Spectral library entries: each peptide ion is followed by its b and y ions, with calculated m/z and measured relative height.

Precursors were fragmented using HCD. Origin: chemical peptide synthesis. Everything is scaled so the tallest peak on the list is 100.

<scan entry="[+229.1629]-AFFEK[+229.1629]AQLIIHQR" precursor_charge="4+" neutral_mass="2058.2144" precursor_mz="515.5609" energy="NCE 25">
<mz>175.12 220.62 277.16 303.18 333.71 390.25 440.24 448.28 541.33 553.32 576.84 586.36 595.34 629.04 640.87 666.40 668.42 697.42 724.39 753.96 779.49 810.50 907.55</mz>
<RelativeIntensity>6 11 17 7 19 6 54 9 67 87 33 6 7 6 89 43 7 100 2 39 26 7 6</RelativeIntensity>
<annotation>"y1" "y3(2+)" "y4(2+)" "y2" "y5(2+)" "y6(2+)" "y3" "b2" "b5(2+)" "y4" "b6(2+)" "b11(3+)" "b3" "b12(3+)" "b7(2+)" "y5" "y9(2+)" "b8(2+)" "b4" "b9(2+)" "y6" "b10(2+)" "y7"</annotation>
</scan>

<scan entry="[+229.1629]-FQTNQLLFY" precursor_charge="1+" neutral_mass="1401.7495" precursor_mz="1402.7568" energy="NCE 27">
<mz>377.24 505.30 606.34 720.39 848.45 961.53 1026.53 1074.61 1221.68</mz>
<RelativeIntensity>5 10 9 13 40 74 1 100 69</RelativeIntensity>
<annotation>"b1" "b2" "b3" "b4" "b5" "b6" "y8" "b7" "b8"</annotation>
</scan>

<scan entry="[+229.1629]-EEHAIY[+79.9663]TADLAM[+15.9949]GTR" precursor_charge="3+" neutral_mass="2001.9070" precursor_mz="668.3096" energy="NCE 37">
<mz>175.12 276.17 313.16 333.19 348.68 359.21 405.22 480.22 488.26 526.74 551.26 577.26 612.78 625.31 654.29 664.34 670.29 696.35 779.37 809.44 850.41 951.46 1052.47 1194.49</mz>
<RelativeIntensity>15 2 100 6 67 5 19 3 31 28 8 5 2 32 1 7 18 29 7 6 6 8 1 5</RelativeIntensity>
<annotation>"y1" "y2" "b3(2+)" "y3" "b4(2+)" "b1" "b5(2+)" "y4" "b2" "b6(2+)" "y5" "b7(2+)" "b8(2+)" "b3" "y11(2+)" "y6" "b9(2+)" "b4" "y7" "b5" "y8" "y9" "b6" "y10"</annotation>
</scan>

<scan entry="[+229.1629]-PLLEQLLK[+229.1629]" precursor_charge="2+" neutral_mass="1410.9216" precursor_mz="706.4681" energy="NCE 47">
<mz>327.22 376.28 440.31 489.36 553.39 602.44 682.43 730.50 810.49 859.55 923.58 972.63 1036.66 1085.71</mz>
<RelativeIntensity>12 85 100 37 42 18 42 10 38 9 11 6 3 2</RelativeIntensity>
<annotation>"b1" "y1" "b2" "y2" "b3" "y3" "b4" "y4" "b5" "y5" "b6" "y6" "b7" "y7"</annotation>
</scan>

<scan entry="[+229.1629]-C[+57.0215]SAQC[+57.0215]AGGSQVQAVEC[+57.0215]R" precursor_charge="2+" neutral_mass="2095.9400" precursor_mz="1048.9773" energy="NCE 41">
<mz>175.12 335.15 390.20 464.19 477.23 548.27 563.26 634.30 676.33 762.36 836.36 861.42 907.40 964.42 1021.44 1076.52 1108.47 1133.54 1190.56 1236.53 1261.60 1421.63 1620.72</mz>
<RelativeIntensity>44 100 96 18 78 66 16 26 72 18 45 14 33 21 15 7 15 9 22 20 19 19 6</RelativeIntensity>
<annotation>"y1" "y2" "b1" "y3" "b2" "b3" "y4" "y5" "b4" "y6" "b5" "y7" "b6" "b7" "b8" "y9" "b9" "y10" "y11" "b10" "y12" "y13" "y15"</annotation>
</scan>

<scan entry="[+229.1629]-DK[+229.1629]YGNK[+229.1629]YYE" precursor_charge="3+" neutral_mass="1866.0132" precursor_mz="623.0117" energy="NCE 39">
<mz>148.06 311.12 345.20 351.73 433.26 461.77 518.80 697.42 761.92 778.96 831.45 865.52 922.54 945.49 1002.51 1036.58 1165.57</mz>
<RelativeIntensity>7 18 100 30 17 16 34 9 40 2 14 5 4 7 20 12 10</RelativeIntensity>
<annotation>"y1" "y2" "b1" "b2(2+)" "b3(2+)" "b4(2+)" "b5(2+)" "b6(2+)" "y8(2+)" "b7(2+)" "y4" "b3" "b4" "y5" "y6" "b5" "y7"</annotation>
</scan>

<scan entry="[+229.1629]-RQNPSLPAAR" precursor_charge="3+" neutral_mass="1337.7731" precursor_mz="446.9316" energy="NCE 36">
<mz>175.12 193.64 207.63 246.16 257.67 314.69 317.19 356.21 363.22 386.27 406.73 414.25 463.27 511.80 514.33 527.33 547.32 582.84 614.36 628.37 711.41 725.43 812.46 825.46 925.54 953.52</mz>
<RelativeIntensity>44 6 12 4 3 15 11 2 9 8 48 100 48 22 6 26 29 9 24 8 34 1 10 7 10 6</RelativeIntensity>
<annotation>"y1" "b1(2+)" "y4(2+)" "y2" "b2(2+)" "b3(2+)" "y3" "y7(2+)" "b4(2+)" "b1" "b5(2+)" "y4" "b6(2+)" "b7(2+)" "b2" "y5" "b8(2+)" "b9(2+)" "y6" "b3" "y7" "b4" "b5" "y8" "b6" "y9"</annotation>
</scan>

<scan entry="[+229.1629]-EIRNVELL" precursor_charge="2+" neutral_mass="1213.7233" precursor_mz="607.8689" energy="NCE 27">
<mz>132.10 245.19 359.21 371.72 372.22 374.23 421.26 485.78 542.32 628.40 743.44 856.53 970.55 1083.64</mz>
<RelativeIntensity>8 21 20 17 4 3 9 93 100 3 3 15 9 4</RelativeIntensity>
<annotation>"y1" "y2" "b1" "b4(2+)" "y6(2+)" "y3" "b5(2+)" "b6(2+)" "b7(2+)" "b3" "y6" "y7" "b6" "b7"</annotation>
</scan>

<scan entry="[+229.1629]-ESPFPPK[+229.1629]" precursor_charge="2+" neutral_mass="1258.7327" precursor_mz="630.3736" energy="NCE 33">
<mz>359.21 376.28 446.24 451.27 473.33 543.30 570.38 690.37 717.45 787.42 814.50 901.53</mz>
<RelativeIntensity>50 30 54 2 19 3 100 47 7 2 24 18</RelativeIntensity>
<annotation>"b1" "y1" "b2" "y6(2+)" "y2" "b3" "y3" "b4" "y4" "b5" "y5" "y6"</annotation>
</scan>

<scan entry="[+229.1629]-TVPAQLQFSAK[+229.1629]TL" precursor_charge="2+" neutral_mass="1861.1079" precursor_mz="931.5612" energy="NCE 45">
<mz>331.22 430.29 527.34 590.41 598.38 661.44 726.43 748.48 839.52 895.55 967.58</mz>
<RelativeIntensity>100 33 2 5 5 3 5 3 2 2 1</RelativeIntensity>
<annotation>"b1" "b2" "b3" "y3" "b4" "y4" "b5" "y5" "b6" "y6" "b7"</annotation>
</scan>

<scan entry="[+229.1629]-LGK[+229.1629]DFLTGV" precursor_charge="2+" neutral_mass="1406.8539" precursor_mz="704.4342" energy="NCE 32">
<mz>175.11 276.16 343.25 400.28 436.78 510.32 566.86 617.38 645.89 872.56 1019.63 1065.61 1132.71</mz>
<RelativeIntensity>2 4 12 2 100 25 54 39 21 2 1 5 2</RelativeIntensity>
<annotation>"y2" "y3" "b1" "b2" "b4(2+)" "b5(2+)" "b6(2+)" "b7(2+)" "b8(2+)" "b4" "b5" "y8" "b6"</annotation>
</scan>

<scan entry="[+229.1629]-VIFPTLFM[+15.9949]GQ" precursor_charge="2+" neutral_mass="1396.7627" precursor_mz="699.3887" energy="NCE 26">
<mz>147.08 204.10 329.24 351.13 442.32 498.20 589.39 611.29 686.44 787.49 809.39 900.58 956.45 1047.64 1194.68 1251.70</mz>
<RelativeIntensity>34 72 12 90 18 42 65 8 2 45 14 100 5 55 21 7</RelativeIntensity>
<annotation>"y1" "y2" "b1" "y3" "b2" "y4" "b3" "y5" "b4" "b5" "y7" "b6" "y8" "b7" "b8" "b9"</annotation>
</scan>

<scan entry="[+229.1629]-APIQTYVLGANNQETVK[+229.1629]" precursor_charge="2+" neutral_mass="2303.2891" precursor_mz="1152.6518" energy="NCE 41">
<mz>301.21 376.28 398.26 475.34 511.34 576.39 639.40 705.43 740.45 833.49 903.51 947.54 1002.58 1061.58 1115.67 1132.62 1172.69 1189.64 1302.72 1401.79</mz>
<RelativeIntensity>100 78 23 26 28 33 36 14 29 6 35 7 21 6 7 4 5 10 5 3</RelativeIntensity>
<annotation>"b1" "y1" "b2" "y2" "b3" "y3" "b4" "y4" "b5" "y5" "b6" "y6" "b7" "y7" "b8" "y8" "b9" "y9" "y10" "y11"</annotation>
</scan>

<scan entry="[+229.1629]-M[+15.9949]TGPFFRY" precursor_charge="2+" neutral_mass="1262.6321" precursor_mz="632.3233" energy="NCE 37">
<mz>182.08 338.18 377.21 478.25 485.25 535.27 541.79 632.32 729.37 779.40 786.39 887.44 926.46</mz>
<RelativeIntensity>9 4 7 3 4 15 5 46 8 14 100 41 5</RelativeIntensity>
<annotation>"y1" "y2" "b1" "b2" "y3" "b3" "b7(2+)" "y4" "y5" "b5" "y6" "y7" "b6"</annotation>
</scan>